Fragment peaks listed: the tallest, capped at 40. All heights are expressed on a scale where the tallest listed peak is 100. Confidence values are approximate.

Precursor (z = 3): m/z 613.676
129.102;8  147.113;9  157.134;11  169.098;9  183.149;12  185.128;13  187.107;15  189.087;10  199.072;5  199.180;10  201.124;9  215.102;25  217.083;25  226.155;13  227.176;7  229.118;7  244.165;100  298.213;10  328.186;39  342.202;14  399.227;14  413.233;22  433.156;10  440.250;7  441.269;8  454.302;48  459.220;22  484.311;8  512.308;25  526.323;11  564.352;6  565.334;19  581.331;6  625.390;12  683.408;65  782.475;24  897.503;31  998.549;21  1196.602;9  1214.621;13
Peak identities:
ion	m/z
y1 +K	147.113
y2 +P	244.165
y4 +PI	454.302
y6 +TQ	683.408
y7 +V	782.475
y8 +D	897.503
y9 +T	998.549
y11 +SE	1214.621
b2 +VD	215.102
b3 +L	328.186
b4 +I	441.269
b5 +A	512.308
b6 +L	625.390
y1-18	129.102
y2-18	226.155
y5-17	565.334
y8-18^2	440.250
a2	187.107
a5	484.311
int. IA-28	157.134
int. IA	185.128
int. SE-28	189.087
int. SE-18	199.072
int. LI-28	199.180
int. LS	201.124
int. SE	217.083
int. LI	227.176
int. DL	229.118
int. LIA	298.213
int. DLI	342.202
int. SETD	433.156
Match: VDLIALSETDVTQPIPK (very strong, 99%)
Modifications: none
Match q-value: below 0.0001
Precursor neutral mass: 1838.006 Da
Order taken from the database: V1-D2, S7-E8, T12-Q13, P14-I15

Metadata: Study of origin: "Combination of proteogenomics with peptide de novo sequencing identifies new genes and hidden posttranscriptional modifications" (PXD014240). The sample is from Sordaria macrospora. Conditions of this sample: strain: R19027 (wild type); genotype: wild type; genome: PRJNA391581; material: mycelium; time: 7 days; medium: BMM liquid medium; method: trypsin digestion, pH 8. Protease used: trypsin.